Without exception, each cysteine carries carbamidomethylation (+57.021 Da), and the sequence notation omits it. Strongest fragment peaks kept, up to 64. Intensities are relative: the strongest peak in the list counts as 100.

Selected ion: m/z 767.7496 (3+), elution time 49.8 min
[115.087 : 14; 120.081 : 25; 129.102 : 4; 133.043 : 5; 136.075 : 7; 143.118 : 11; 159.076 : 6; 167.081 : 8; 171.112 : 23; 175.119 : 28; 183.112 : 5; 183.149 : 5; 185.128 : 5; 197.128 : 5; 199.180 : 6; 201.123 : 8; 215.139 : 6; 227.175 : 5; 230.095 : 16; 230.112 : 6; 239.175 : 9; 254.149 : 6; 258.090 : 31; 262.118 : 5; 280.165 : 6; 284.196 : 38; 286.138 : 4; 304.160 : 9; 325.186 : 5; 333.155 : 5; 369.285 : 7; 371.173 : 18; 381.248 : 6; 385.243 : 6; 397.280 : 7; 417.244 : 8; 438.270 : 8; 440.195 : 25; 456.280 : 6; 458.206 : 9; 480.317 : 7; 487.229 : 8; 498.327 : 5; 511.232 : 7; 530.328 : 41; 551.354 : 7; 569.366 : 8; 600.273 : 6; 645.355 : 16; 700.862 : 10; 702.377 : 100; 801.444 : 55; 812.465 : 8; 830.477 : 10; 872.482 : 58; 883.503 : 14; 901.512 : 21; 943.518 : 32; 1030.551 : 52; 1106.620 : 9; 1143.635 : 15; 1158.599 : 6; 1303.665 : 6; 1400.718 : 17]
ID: VALLTAGGFAPCLSAAVGDLIER
Probability correct: 99%
Modifications: only the fixed ones
Monoisotopic mass: 2300.2199 Da
Precursor error: +3.1 ppm
Intensity explained: 84%
Neutral mass: 2300.227 Da
Stretches of unproven order: V1-A2, G7-F9
Matched peaks: immonium F (120.081), immonium C(cam) (133.043), a2 (143.118), int. SA (159.076), b2 (171.112), y1 (175.119), int. LS-H2O (183.112), int. AL (185.128), int. LT-H2O (197.128), int. LL-CO (199.180), int. LS (201.123), int. LT (215.139), int. LL (227.175), int. PC-CO (230.095), int. TAG (230.112), int. PC (258.090), int. GGF (262.118), b3 (284.196), int. GDL (286.138), y2 (304.160), int. AGGF (333.155), a4 (369.285), int. PCL (371.173), b4 (397.280), y3 (417.244), int. PCLS (458.206), b5-H2O (480.317), b5 (498.327), y4 (530.328), b6-H2O (551.354), b6 (569.366), y5 (645.355), y13^2+ (700.862), y6 (702.377), y7 (801.444), b9-H2O (812.465), b9 (830.477), y8 (872.482), b10-H2O (883.503), b10 (901.512), y9 (943.518), y10 (1030.551), y11 (1143.635), b12 (1158.599), y12 (1303.665), y13 (1400.718)

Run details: enzyme=trypsin.